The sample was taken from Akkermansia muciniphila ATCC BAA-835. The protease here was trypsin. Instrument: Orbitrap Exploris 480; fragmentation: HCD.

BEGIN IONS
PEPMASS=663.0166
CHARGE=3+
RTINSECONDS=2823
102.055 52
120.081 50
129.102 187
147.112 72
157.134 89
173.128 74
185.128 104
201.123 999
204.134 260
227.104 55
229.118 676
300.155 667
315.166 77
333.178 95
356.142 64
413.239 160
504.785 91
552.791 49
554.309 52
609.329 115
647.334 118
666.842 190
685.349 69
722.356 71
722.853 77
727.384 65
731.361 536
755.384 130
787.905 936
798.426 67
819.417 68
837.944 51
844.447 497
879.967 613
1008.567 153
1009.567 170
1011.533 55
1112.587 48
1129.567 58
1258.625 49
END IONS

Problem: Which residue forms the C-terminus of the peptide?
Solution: K, lysine.

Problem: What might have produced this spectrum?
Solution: DLALLEDLERTAGGSLEGK (confidence 99%)

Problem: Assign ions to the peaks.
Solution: 102.055 [immonium E], 129.102 [y1-H2O], 147.112 [y1], 157.134 [int LA-CO], 185.128 [int LA], 201.123 [a2], 204.134 [y2], 229.118 [b2], 300.155 [b3], 315.166 [y3-H2O], 333.178 [y3], 413.239 [b4], 552.791 [y11^2], 609.329 [y12^2], 647.334 [y7], 666.842 [y13^2], 722.356 [y14-H2O^2], 722.853 [y14-NH3^2], 731.361 [y14^2], 787.905 [y15^2], 819.417 [y9], 844.447 [y16^2], 879.967 [y17^2]
Looks chimeric with: TNNRAPTPEEIEACLPIIMHEIR (4+), giving 685.349 [y5], 755.384 [b7], 798.426 [y6], 1008.567 [y8]